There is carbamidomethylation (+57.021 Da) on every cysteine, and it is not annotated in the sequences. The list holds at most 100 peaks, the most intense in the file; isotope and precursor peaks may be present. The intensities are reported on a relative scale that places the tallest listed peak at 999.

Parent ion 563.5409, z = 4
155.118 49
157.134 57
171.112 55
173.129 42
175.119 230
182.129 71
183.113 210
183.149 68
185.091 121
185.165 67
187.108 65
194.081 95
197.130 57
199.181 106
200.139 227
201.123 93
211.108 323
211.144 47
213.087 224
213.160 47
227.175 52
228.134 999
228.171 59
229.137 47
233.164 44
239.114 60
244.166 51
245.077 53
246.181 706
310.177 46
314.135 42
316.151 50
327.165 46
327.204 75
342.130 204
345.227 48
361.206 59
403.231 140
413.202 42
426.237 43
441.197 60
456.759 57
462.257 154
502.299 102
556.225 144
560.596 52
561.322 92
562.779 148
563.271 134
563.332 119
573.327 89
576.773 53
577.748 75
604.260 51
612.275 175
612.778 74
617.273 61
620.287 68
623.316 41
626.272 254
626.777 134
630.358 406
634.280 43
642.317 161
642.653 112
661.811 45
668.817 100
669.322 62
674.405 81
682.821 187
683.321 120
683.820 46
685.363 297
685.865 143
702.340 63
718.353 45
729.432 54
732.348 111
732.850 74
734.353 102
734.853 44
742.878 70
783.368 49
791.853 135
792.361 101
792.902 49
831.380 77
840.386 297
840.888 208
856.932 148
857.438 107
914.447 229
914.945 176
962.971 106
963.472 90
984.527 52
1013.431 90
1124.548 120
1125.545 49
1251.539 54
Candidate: VQVPDEVDWRDTHLVTDVK (0.99)
Modified residues: none | Formula: C99H155N27O33 | Theoretical neutral mass: 2250.1281 Da | Mass error: +2.9 ppm | Protein match: Cathepsin L-like (cpl-1, O45734) | Taxon: Caenorhabditis elegans | Order not shown by the fragments: V1-Q2, E6-V7, W9-D11, T12-H13
What each peak is: 246.181: y2 | 361.206: y3 | 462.257: y4 | 561.322: y5 | 674.405: y6 | 456.759: y8++ | 685.363: y11++ | 742.878: y12++ | 856.932: y14++ | 914.447: y15++ | 962.971: y16++ | 642.317: y16+++ | 228.134: b2 | 327.204: b3 | 702.340: b18+++ | 228.171: y2-H2O | 211.108: b2-NH3 | 310.177: b3-NH3 | 661.811: b11-NH3++ | 200.139: a2 | 316.151: int. VTD | 342.130: int. PDE | 441.197: int. VPDE | 556.225: int. PDEVD | 229.137: b2 iso1 | 642.653: y16+++ iso1 | 685.865: y11++ iso1 | 857.438: y14++ iso1 | 914.945: y15++ iso1 | 963.472: y16++ iso1

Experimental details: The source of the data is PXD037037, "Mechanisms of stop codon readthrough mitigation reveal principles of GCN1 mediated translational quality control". The study covers Caenorhabditis elegans and Homo sapiens. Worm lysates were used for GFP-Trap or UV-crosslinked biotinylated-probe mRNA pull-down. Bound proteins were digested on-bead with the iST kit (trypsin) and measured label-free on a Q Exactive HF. Digest: trypsin. Instrument: Q Exactive HF (fragmentation by HCD).